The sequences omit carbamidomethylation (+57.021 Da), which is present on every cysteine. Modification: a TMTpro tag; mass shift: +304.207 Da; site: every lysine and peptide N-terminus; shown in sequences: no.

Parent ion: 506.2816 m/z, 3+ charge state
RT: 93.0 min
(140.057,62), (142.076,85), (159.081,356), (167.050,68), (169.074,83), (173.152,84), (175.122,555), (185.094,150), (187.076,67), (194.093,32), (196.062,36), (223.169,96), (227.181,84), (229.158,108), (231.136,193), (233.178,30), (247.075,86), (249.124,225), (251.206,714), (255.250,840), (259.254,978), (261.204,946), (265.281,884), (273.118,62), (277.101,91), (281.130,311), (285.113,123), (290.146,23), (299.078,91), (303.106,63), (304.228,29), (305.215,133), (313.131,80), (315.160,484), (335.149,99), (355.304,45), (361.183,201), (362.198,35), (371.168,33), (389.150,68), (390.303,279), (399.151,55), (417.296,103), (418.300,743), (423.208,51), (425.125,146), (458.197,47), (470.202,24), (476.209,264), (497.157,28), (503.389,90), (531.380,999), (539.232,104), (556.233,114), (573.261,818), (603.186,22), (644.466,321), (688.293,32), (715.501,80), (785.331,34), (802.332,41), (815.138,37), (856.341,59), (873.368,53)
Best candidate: IILANDPDADR
Reliability: firm
Next best: none
Mods: only the fixed ones | Chemical formula: C59[13C]7H110N16[15N]2O22 | Theoretical neutral mass: 1515.8218 Da | Bond coverage: 10 of 10 | Organism: Cricetulus griseus | Residues whose order the peaks leave open: none
Annotated peaks:
(140.057,62) "?", (142.076,85) "?", (159.081,356) "?", (167.050,68) "?", (169.074,83) "?", (173.152,84) "?", (175.122,555) "y1", (185.094,150) "?", (187.076,67) "?", (194.093,32) "?", (196.062,36) "?", (223.169,96) "?", (227.181,84) "?", (229.158,108) "?", (231.136,193) "?", (233.178,30) "?", (247.075,86) "?", (249.124,225) "?", (251.206,714) "?", (255.250,840) "?", (259.254,978) "?", (261.204,946) "?", (265.281,884) "?", (273.118,62) "y2-NH3", (277.101,91) "?", (281.130,311) "?", (285.113,123) "?", (290.146,23) "y2", (299.078,91) "?", (303.106,63) "?", (304.228,29) "?", (305.215,133) "cleaved tag", (313.131,80) "?", (315.160,484) "?", (335.149,99) "?", (355.304,45) "?", (361.183,201) "y3", (362.198,35) "?", (371.168,33) "?", (389.150,68) "?", (390.303,279) "a1", (399.151,55) "int(DPDA)", (417.296,103) "?", (418.300,743) "b1", (423.208,51) "?", (425.125,146) "?", (458.197,47) "y4-H2O", (470.202,24) "?", (476.209,264) "y4", (497.157,28) "?", (503.389,90) "a2", (531.380,999) "b2", (539.232,104) "?", (556.233,114) "y5-NH3", (573.261,818) "y5", (603.186,22) "?", (644.466,321) "b3", (688.293,32) "y6", (715.501,80) "b4", (785.331,34) "?", (802.332,41) "y7", (815.138,37) "?", (856.341,59) "y8-NH3", (873.368,53) "y8"

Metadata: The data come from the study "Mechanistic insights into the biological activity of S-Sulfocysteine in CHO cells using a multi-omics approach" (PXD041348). Biological source: Cricetulus griseus. Sample conditions: run type: fraction series; strain: CHO-K1 GS; material: cells; extract: tryptic peptides, high pH reversed-phase fraction; fraction: fraction 2. Cleaved with trypsin. Run on timsTOF Pro.